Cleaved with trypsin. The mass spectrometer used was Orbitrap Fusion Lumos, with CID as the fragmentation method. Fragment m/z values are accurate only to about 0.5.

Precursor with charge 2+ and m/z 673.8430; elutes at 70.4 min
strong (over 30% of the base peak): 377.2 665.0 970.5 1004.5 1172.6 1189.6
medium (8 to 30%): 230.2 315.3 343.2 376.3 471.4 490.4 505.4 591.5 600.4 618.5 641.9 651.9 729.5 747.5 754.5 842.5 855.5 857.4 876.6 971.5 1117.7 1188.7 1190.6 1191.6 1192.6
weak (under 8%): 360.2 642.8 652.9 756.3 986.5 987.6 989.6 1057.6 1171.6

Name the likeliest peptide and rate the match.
{"(+229.16)-IFTYTDSDR": "secure"}

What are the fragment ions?
a(1): 315.3
b(1): 343.2
y(3)-NH3: 360.2
y(3): 377.2
b(2): 490.4
b(3): 591.5
parent-H2O++: 665.0
b(4): 754.5
y(6): 756.3
b(5): 855.5
y(7): 857.4
b(6): 970.5
b(6) M+1: 971.5
y(8)-H2O: 986.5
y(8)-NH3: 987.6
y(8): 1004.5
b(7): 1057.6
b(8): 1172.6

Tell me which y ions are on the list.
y3, y6, y7 and y8.